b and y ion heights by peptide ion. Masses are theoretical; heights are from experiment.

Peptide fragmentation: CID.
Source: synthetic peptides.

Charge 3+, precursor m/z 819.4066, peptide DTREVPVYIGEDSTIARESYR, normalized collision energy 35
301.151: I = 1 "b5^2"; 338.182: I = 1 "y2"; 373.183: I = 1 "b3"; 391.201: I = 1 "y6^2"; 399.211: I = 1 "b7^2"; 425.214: I = 1 "y3"; 447.743: I = 1 "y7^2"; 480.743: I = 1 "b8^2"
498.267: I = 1 "y8^2"; 502.226: I = 1 "b4"; 537.285: I = 1 "b9^2"; 541.783: I = 8 "y9^2"; 554.257: I = 1 "y4"; 565.796: I = 1 "b10^2"; 599.297: I = 2 "y10^2"; 601.294: I = 1 "b5"
630.317: I = 1 "b11^2"; 663.818: I = 1 "y11^2"; 687.830: I = 1 "b12^2"; 692.329: I = 1 "y12^2"; 698.347: I = 1 "b6"; 710.358: I = 1 "y5"; 731.346: I = 2 "b13^2"; 748.871: I = 1 "y13^2"
781.395: I = 100 "y6"; 797.415: I = 10 "b7"; 830.402: I = 1 "y14^2"; 838.412: I = 1 "b15^2"; 873.931: I = 1 "b16^2"; 879.936: I = 1 "y15^2"; 894.479: I = 1 "y7"; 928.463: I = 8 "y16^2"
951.981: I = 2 "b17^2"; 960.479: I = 2 "b8"; 995.527: I = 1 "y8"; 1016.503: I = 2 "b18^2"; 1042.518: I = 4 "y18^2"; 1060.019: I = 1 "b19^2"; 1073.563: I = 1 "b9"; 1082.559: I = 1 "y9"
1120.569: I = 1 "y19^2"; 1130.584: I = 1 "b10"; 1141.550: I = 2 "b20^2"; 1197.586: I = 1 "y10"; 1259.627: I = 2 "b11"; 1326.628: I = 1 "y11"; 1374.654: I = 2 "b12"; 1383.650: I = 1 "y12"
1461.686: I = 1 "b13"; 1496.734: I = 1 "y13"; 1562.733: I = 1 "b14"; 1675.817: I = 1 "b15"; 1746.854: I = 1 "b16"

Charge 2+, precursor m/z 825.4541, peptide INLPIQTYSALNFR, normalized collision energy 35
322.187: I = 5 "y2"; 341.218: I = 13 "b3"; 436.230: I = 18 "y3"; 438.271: I = 2 "b4"; 549.314: I = 15 "y4"; 550.280: I = 3 "y9^2"; 551.355: I = 7 "b5"; 606.822: I = 1 "y10^2"
620.352: I = 12 "y5"; 655.349: I = 73 "y11^2"; 679.414: I = 10 "b6"; 707.383: I = 27 "y6"; 711.891: I = 82 "y12^2"; 768.912: I = 4 "y13^2"; 780.461: I = 9 "b7"; 870.447: I = 27 "y7"
943.525: I = 9 "b8"; 971.495: I = 31 "y8"; 1030.557: I = 3 "b9"; 1099.553: I = 25 "y9"; 1101.594: I = 7 "b10"; 1212.637: I = 6 "y10"; 1214.678: I = 11 "b11"; 1309.690: I = 100 "y11"
1328.721: I = 4 "b12"; 1422.774: I = 7 "y12"; 1475.789: I = 2 "b13"; 1536.817: I = 1 "y13"

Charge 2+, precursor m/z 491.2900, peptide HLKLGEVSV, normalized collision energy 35
205.118: I = 35 "y2"; 251.150: I = 50 "b2"; 275.179: I = 3 "b5^2"; 304.187: I = 7 "y3"; 339.700: I = 11 "b6^2"; 366.219: I = 9 "y7^2"; 379.245: I = 6 "b3"; 389.235: I = 100 "b7^2"
432.751: I = 92 "b8^2"; 433.229: I = 28 "y4"; 549.351: I = 2 "b5"; 603.335: I = 7 "y6"; 678.393: I = 21 "b6"; 731.430: I = 74 "y7"; 777.462: I = 47 "b7"; 844.514: I = 37 "y8"
864.494: I = 6 "b8"

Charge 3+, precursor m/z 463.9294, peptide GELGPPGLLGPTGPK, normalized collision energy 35
147.113: I = 1 "y1"; 151.097: I = 1 "y3^2"; 187.071: I = 18 "b2"; 244.166: I = 3 "y2"; 250.147: I = 1 "y5^2"; 278.658: I = 2 "y6^2"; 300.155: I = 15 "b3"; 301.187: I = 3 "y3"
335.200: I = 28 "y7^2"; 357.177: I = 23 "b4"; 402.235: I = 6 "y4"; 420.253: I = 12 "y9^2"; 454.230: I = 30 "b5"; 468.779: I = 1 "y10^2"; 499.287: I = 37 "y5"; 517.306: I = 22 "y11^2"
545.816: I = 76 "y12^2"; 551.282: I = 3 "b6"; 556.309: I = 71 "y6"; 602.358: I = 100 "y13^2"; 608.304: I = 12 "b7"; 669.393: I = 14 "y7"; 721.388: I = 41 "b8"; 782.477: I = 1 "y8"
834.472: I = 4 "b9"; 839.499: I = 1 "y9"; 891.493: I = 1 "b10"

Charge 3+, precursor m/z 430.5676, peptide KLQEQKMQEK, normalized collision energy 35
147.113: I = 5 "y1"; 242.186: I = 5 "b2"; 250.147: I = 1 "b4^2"; 268.131: I = 4 "y4^2"; 276.155: I = 2 "y2"; 314.177: I = 2 "b5^2"; 332.178: I = 8 "y5^2"; 370.245: I = 6 "b3"
378.224: I = 2 "b6^2"; 396.208: I = 26 "y6^2"; 404.214: I = 5 "y3"; 443.744: I = 1 "b7^2"; 499.287: I = 19 "b4"; 507.774: I = 7 "b8^2"; 524.758: I = 14 "y8^2"; 535.254: I = 56 "y4"
572.295: I = 12 "b9^2"; 581.300: I = 100 "y9^2"; 627.346: I = 6 "b5"; 663.349: I = 4 "y5"; 755.441: I = 1 "b6"; 886.482: I = 1 "b7"; 920.451: I = 2 "y7"; 1161.593: I = 1 "y9"

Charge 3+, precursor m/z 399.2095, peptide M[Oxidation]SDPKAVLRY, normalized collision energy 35
182.081: I = 1 "y1"; 226.137: I = 1 "y3^2"; 235.075: I = 10 "b2"; 275.671: I = 1 "y4^2"; 288.128: I = 1 "b5^2"; 311.190: I = 1 "y5^2"; 323.647: I = 1 "b6^2"; 338.182: I = 1 "y2"
350.102: I = 24 "b3"; 373.181: I = 1 "b7^2"; 423.763: I = 100 "y7^2"; 429.723: I = 1 "b8^2"; 447.154: I = 1 "b4"; 451.266: I = 2 "y3"; 481.277: I = 1 "y8^2"; 550.335: I = 1 "y4"
575.249: I = 1 "b5"; 621.372: I = 1 "y5"; 646.286: I = 1 "b6"; 749.467: I = 1 "y6"

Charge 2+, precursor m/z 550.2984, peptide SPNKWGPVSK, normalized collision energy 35
185.092: I = 7 "b2"; 234.145: I = 16 "y2"; 244.147: I = 6 "y5^2"; 299.135: I = 4 "b3"; 307.158: I = 1 "b5^2"; 333.213: I = 1 "y3"; 337.187: I = 1 "y6^2"; 384.195: I = 2 "b7^2"
401.235: I = 5 "y7^2"; 427.230: I = 25 "b4"; 430.266: I = 16 "y4"; 433.730: I = 2 "b8^2"; 458.256: I = 61 "y8^2"; 477.246: I = 8 "b9^2"; 487.287: I = 58 "y5"; 506.782: I = 42 "y9^2"
613.309: I = 24 "b5"; 670.331: I = 10 "b6"; 673.367: I = 100 "y6"; 767.383: I = 1 "b7"; 801.462: I = 46 "y7"; 866.452: I = 36 "b8"; 915.505: I = 23 "y8"; 953.484: I = 17 "b9"
1012.557: I = 1 "y9"

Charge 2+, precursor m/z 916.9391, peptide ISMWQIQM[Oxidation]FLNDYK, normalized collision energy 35
310.176: I = 20 "y2"; 332.164: I = 3 "b3"; 425.203: I = 17 "y3"; 518.243: I = 14 "b4"; 537.750: I = 4 "y8^2"; 539.246: I = 45 "y4"; 594.292: I = 1 "y9^2"; 646.302: I = 22 "b5"
652.330: I = 27 "y5"; 751.361: I = 64 "y11^2"; 759.386: I = 35 "b6"; 799.398: I = 47 "y6"; 816.881: I = 43 "y12^2"; 860.397: I = 11 "y13^2"; 887.444: I = 24 "b7"; 946.434: I = 52 "y7"
1034.480: I = 21 "b8"; 1074.492: I = 100 "y8"; 1181.548: I = 20 "b9"; 1187.577: I = 67 "y9"; 1294.632: I = 38 "b10"; 1315.635: I = 57 "y10"; 1408.675: I = 17 "b11"; 1501.714: I = 9 "y11"
1523.702: I = 24 "b12"; 1632.755: I = 2 "y12"; 1686.766: I = 12 "b13"

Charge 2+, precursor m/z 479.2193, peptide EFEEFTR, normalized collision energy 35
175.119: I = 8 "y1"; 276.167: I = 94 "y2"; 277.118: I = 9 "b2"; 341.164: I = 12 "y5^2"; 406.161: I = 5 "b3"; 414.698: I = 1 "y6^2"; 423.235: I = 100 "y3"; 535.203: I = 2 "b4"
552.278: I = 47 "y4"; 681.320: I = 16 "y5"; 682.272: I = 4 "b5"; 783.320: I = 1 "b6"; 828.389: I = 1 "y6"

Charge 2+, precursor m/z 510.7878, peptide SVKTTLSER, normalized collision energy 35
175.119: I = 3 "y1"; 187.108: I = 3 "b2"; 304.162: I = 1 "y2"; 315.203: I = 4 "b3"; 391.194: I = 8 "y3"; 416.250: I = 11 "b4"; 417.738: I = 100 "y7^2"; 423.732: I = 1 "b8^2"
467.272: I = 4 "y8^2"; 504.278: I = 8 "y4"; 517.298: I = 1 "b5"; 605.325: I = 30 "y5"; 630.382: I = 3 "b6"; 706.373: I = 69 "y6"; 717.414: I = 1 "b7"; 834.468: I = 17 "y7"
846.457: I = 2 "b8"

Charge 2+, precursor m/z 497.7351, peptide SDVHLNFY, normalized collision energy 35
182.081: I = 46 "y1"; 203.066: I = 2 "b2"; 220.100: I = 1 "b4^2"; 302.135: I = 1 "b3"; 329.150: I = 27 "y2"; 333.664: I = 1 "b6^2"; 407.198: I = 12 "b7^2"; 439.194: I = 4 "b4"
443.193: I = 3 "y3"; 454.219: I = 2 "y7^2"; 552.278: I = 5 "b5"; 556.277: I = 2 "y4"; 666.321: I = 27 "b6"; 693.336: I = 2 "y5"; 792.404: I = 5 "y6"; 813.389: I = 100 "b7"

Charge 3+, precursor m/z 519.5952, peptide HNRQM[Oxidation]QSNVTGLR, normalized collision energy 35
173.116: I = 1 "y3^2"; 175.119: I = 6 "y1"; 204.609: I = 1 "b3^2"; 252.109: I = 5 "b2"; 268.638: I = 1 "b4^2"; 273.174: I = 1 "y5^2"; 288.203: I = 1 "y2"; 330.195: I = 1 "y6^2"
342.156: I = 6 "b5^2"; 345.224: I = 7 "y3"; 406.185: I = 9 "b6^2"; 408.210: I = 3 "b3"; 437.741: I = 1 "y8^2"; 446.272: I = 31 "y4"; 449.701: I = 11 "b7^2"; 506.723: I = 23 "b8^2"
511.258: I = 5 "y9^2"; 536.269: I = 2 "b4"; 545.341: I = 15 "y5"; 556.257: I = 14 "b9^2"; 575.288: I = 3 "y10^2"; 606.781: I = 2 "b10^2"; 635.291: I = 8 "b11^2"; 653.338: I = 26 "y11^2"
659.383: I = 20 "y6"; 683.304: I = 4 "b5"; 691.833: I = 7 "b12^2"; 710.360: I = 100 "y12^2"; 746.416: I = 13 "y7"; 811.363: I = 1 "b6"; 874.474: I = 4 "y8"; 898.395: I = 1 "b7"
1012.438: I = 1 "b8"; 1021.510: I = 1 "y9"; 1111.506: I = 1 "b9"; 1149.568: I = 1 "y10"

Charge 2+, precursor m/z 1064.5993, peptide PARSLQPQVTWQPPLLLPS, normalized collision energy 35
316.187: I = 1 "y3"; 325.198: I = 1 "b3"; 412.230: I = 1 "b4"; 429.271: I = 1 "y4"; 489.280: I = 1 "b9^2"; 525.314: I = 1 "b5"; 542.355: I = 1 "y5"; 639.408: I = 1 "y6"
653.373: I = 13 "b6"; 696.873: I = 1 "b12^2"; 736.460: I = 27 "y7"; 745.399: I = 1 "b13^2"; 750.426: I = 1 "b7"; 793.926: I = 1 "b14^2"; 850.468: I = 7 "b15^2"; 864.519: I = 2 "y8"
878.484: I = 2 "b8"; 907.010: I = 28 "b16^2"; 963.552: I = 100 "b17^2"; 977.553: I = 10 "b9"; 980.554: I = 1 "y17^2"; 1012.078: I = 3 "b18^2"; 1016.073: I = 1 "y18^2"; 1050.598: I = 1 "y9"
1078.600: I = 2 "b10"; 1151.646: I = 3 "y10"; 1250.714: I = 1 "y11"; 1264.680: I = 7 "b11"; 1378.773: I = 1 "y12"; 1392.738: I = 41 "b12"; 1475.826: I = 7 "y13"; 1489.791: I = 1 "b13"
1586.844: I = 1 "b14"; 1603.884: I = 1 "y14"; 1699.928: I = 1 "b15"; 1716.968: I = 1 "y15"; 1804.000: I = 1 "y16"; 1813.012: I = 1 "b16"; 1926.096: I = 2 "b17"; 1960.101: I = 1 "y17"